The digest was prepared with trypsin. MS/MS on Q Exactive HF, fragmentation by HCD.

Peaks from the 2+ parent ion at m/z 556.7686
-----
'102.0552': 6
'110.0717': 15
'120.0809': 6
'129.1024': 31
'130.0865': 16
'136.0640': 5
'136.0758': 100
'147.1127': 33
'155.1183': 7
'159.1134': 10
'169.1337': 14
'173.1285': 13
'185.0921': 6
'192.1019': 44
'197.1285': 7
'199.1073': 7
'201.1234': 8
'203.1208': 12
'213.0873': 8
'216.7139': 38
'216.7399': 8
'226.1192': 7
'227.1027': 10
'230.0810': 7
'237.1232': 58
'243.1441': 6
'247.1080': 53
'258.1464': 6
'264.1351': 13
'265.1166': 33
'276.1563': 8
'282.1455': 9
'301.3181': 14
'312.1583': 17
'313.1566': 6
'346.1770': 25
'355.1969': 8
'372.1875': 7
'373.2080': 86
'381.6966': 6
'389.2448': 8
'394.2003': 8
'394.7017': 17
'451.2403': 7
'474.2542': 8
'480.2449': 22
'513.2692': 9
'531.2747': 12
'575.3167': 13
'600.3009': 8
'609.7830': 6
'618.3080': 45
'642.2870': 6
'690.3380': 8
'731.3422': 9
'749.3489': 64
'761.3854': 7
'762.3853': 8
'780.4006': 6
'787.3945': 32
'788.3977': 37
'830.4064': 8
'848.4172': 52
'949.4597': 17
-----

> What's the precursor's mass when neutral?
It is 1111.523 Da, since (m/z − 1.00728) × 2 gives that value.

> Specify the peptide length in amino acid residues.
The peptide has 10 residues.

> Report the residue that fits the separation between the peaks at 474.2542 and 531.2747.
Taking the difference yields 57.0205, in agreement with glycine (G), residue mass 57.0215.

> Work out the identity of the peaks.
{"136.0758": "immonium Y", "373.2080": "y3", "749.3489": "y7", "237.1232": "a2", "247.1080": "b2-H2O", "848.4172": "y8", "618.3080": "y6", "265.1166": "b2", "147.1127": "y1", "129.1024": "y1-H2O", "346.1770": "b3-H2O", "949.4597": "y9", "130.0865": "y1-NH3", "173.1285": "internal-TV-CO", "531.2747": "y5", "227.1027": "internal-PE", "513.2692": "y5-H2O", "731.3422": "y7-H2O", "201.1234": "internal-TV", "276.1563": "y2", "600.3009": "y6-H2O", "830.4064": "y8-H2O", "355.1969": "y3-H2O", "474.2542": "y4", "199.1073": "internal-TP", "258.1464": "y2-H2O", "102.0552": "immonium E"}

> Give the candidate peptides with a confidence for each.
YTVMSGTPEK 99%